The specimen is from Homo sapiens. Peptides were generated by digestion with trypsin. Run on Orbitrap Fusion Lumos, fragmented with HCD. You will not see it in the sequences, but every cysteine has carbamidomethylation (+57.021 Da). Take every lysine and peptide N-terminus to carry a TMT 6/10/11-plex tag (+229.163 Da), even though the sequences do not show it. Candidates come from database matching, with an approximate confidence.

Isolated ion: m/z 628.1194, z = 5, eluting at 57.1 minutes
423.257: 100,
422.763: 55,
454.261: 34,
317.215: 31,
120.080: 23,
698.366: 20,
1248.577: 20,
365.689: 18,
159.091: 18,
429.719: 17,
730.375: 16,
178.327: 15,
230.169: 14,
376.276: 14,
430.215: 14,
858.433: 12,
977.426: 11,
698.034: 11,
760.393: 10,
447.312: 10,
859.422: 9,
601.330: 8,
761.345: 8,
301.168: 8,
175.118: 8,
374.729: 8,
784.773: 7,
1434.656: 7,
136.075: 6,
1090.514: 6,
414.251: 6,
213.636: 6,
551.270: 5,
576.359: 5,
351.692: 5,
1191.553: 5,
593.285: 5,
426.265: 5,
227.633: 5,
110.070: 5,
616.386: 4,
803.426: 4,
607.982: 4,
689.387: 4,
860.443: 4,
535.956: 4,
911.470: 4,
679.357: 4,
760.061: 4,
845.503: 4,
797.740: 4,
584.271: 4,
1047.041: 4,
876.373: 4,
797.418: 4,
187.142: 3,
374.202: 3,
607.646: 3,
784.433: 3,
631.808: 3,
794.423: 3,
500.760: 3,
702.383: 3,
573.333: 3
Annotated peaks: {"y5++": 423.257, "b2+": 454.261, "y3++": 317.215, "Imm-F": 120.080, "y16+++": 698.366, "b4++": 365.689, "Imm-W": 159.091, "b5++": 429.719, "b4+": 730.375, "cleaved tag": 230.169, "b5+": 858.433, "y17+++": 760.393, "b3+": 601.330, "b3++": 301.168, "y1+": 175.118, "y4++": 374.729, "y5-H2O++": 414.251, "b7++": 551.270, "b8-NH3++": 593.285, "a2+": 426.265, "b2++": 227.633, "Imm-H": 110.070, "y3-NH3+": 616.386, "y11++": 803.426, "y13+++": 607.982, "y11+++": 535.956, "y13++": 911.470, "y15+++": 679.357, "y5+": 845.503, "y16++": 1047.041, "y11-H2O++": 794.423, "a4+": 702.383, "a3+": 573.333}
Candidates: {"SHFEQWGTLTDCVVMRDPN(+0.98)TKR": "98%"}
Molecular formula: C130[13C]8H216N36[15N]2O41S2; Monoisotopic mass: 3135.5636 Da; Order taken from the database: S1-H2, T8-L9, T10-D11, C12-D17, T20-K21